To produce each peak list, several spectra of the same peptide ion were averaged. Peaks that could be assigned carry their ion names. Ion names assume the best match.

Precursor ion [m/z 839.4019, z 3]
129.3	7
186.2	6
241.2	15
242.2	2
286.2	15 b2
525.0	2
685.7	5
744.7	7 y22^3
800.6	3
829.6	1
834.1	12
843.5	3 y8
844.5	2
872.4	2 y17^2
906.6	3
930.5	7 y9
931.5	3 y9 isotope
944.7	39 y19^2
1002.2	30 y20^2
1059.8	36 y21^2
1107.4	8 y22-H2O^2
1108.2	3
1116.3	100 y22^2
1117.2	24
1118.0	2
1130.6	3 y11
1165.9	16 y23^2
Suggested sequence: WVLDDGSGRPGFVAESTGHQASSR
Reliability: 0.90
Could also be: n/a
Mods: none; Elemental formula: C107H162N34O37; Bonds covered: 9 of 23; Residues whose order the peaks leave open: G6-S7, G8-V13, A14-E15, T17-R24

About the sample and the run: The analysed material came from Zea mays. Peptide fragmentation: HCD. Fragment m/z values are accurate only to about 0.5.